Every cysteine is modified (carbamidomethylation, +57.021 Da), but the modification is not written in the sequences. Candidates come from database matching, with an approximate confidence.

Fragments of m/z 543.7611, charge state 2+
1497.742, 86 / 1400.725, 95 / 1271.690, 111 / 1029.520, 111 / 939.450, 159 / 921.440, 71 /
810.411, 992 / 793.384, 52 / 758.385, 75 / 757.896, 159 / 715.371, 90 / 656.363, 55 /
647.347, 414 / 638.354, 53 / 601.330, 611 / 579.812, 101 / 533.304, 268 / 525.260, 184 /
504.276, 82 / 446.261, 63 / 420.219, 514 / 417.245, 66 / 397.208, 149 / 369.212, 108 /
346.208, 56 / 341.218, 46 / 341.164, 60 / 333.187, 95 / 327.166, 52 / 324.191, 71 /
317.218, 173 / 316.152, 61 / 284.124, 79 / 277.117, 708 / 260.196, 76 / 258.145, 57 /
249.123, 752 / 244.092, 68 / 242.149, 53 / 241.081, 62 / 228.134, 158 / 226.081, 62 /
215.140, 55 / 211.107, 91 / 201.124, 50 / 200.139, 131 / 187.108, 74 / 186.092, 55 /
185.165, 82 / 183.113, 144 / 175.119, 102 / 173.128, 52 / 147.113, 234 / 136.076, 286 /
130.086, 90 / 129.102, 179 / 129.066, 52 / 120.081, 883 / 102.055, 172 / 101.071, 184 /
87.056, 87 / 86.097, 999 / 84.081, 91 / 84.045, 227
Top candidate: FEYNISSAR
Confidence: very strong
PTMs: none | Monoisotopic mass: 1085.5142 Da | Organism: Arabidopsis thaliana | Precursor neutral mass: 1085.508 Da
Peak identities: immonium L/I (86.10), y7 (810.41), immonium F (120.08), a2 (249.12), b2 (277.12), y4 (420.22), y6 (647.35), immonium Y (136.08), y5 (533.30), immonium E-18 (84.05), immonium E (102.06), y8 (939.45), int NI (228.13), int IS-18 (183.11), int NI-28 (200.14), y1 (175.12), y3 (333.19), immonium N (87.06), y8-18 (921.44), y7-17 (793.38), int IS-28 (173.13), int IS (201.12)

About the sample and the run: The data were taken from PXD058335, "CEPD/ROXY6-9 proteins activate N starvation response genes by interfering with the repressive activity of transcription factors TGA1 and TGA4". Taxon: Arabidopsis thaliana. Sample details: strain: Col-0; material: root; treatment: biotin 150 µM, 1 h; extract: streptavidin pull-down of biotinylated proteins. For digestion, trypsin was used. Instrument: Q Exactive HF. The peak lists were processed by MaxQuant, which moves fragments of known charge to their 1+ m/z.